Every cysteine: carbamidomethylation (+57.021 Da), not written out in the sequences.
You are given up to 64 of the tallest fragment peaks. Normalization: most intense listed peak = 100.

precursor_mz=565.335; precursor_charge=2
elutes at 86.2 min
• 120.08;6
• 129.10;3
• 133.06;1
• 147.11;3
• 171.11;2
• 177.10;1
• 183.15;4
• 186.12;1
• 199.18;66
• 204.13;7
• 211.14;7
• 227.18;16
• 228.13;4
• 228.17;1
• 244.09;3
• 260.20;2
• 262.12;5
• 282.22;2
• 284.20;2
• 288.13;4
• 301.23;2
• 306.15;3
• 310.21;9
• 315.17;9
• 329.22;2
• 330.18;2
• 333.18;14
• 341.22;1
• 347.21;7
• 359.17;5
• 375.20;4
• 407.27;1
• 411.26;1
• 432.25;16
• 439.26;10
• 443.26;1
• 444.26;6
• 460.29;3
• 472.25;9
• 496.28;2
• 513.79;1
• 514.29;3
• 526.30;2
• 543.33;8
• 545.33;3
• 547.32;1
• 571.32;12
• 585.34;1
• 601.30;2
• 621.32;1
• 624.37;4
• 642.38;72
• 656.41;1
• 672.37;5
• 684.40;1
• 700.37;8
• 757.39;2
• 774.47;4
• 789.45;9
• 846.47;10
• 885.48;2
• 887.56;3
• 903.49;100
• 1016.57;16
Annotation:
147.11 y1 +K
204.13 y2 +G
333.18 y3 +E
432.25 y4 +V
545.33 y5 +L
642.38 y6 +P
789.45 y7 +F
846.47 y8 +G
903.49 y9 +G
1016.57 y10 +L
227.18 b2 +LL
284.20 b3 +G
341.22 b4 +G
585.34 b6 +FP
129.10 y1-H2O
186.12 y2-H2O
315.17 y3-H2O
624.37 y6-H2O
885.48 y9-H2O
199.18 a2
171.11 LG internal
183.15 PL-CO internal
211.14 PL internal
228.13 LGG internal
262.12 GGF internal
310.21 PLV internal
359.17 GGFP internal
375.20 LGGF internal
439.26 PLVE internal
496.28 PLVEG internal
120.08 imm(F)
Suggested sequence: LLGGFPLVEGK
Match confidence: near certain, 99%
Close rivals: none found
Mods: none
Elemental formula: C54H88N12O14
Monoisotopic mass: 1128.6543 Da
Explained intensity: 80%
Cleavages seen: 10 of 10
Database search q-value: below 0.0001
Protein: Peptidase M13 N-terminal domain-containing protein (g.31834, A0A1B6GFT8)
Protein positions: 135-145
Observed mass: 1128.655 Da

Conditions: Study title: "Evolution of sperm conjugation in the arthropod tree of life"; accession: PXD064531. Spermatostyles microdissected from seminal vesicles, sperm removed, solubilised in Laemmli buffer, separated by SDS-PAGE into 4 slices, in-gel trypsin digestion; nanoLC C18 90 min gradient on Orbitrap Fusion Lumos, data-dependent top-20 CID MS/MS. Experimental condition: organism: Cuerna striata; material: spermatostyles (pooled from several males); extract: SDS-PAGE gel slice, in-gel tryptic digest; fraction: gel slice 2. Proteolysis was carried out with trypsin. The data come from Orbitrap Fusion Lumos.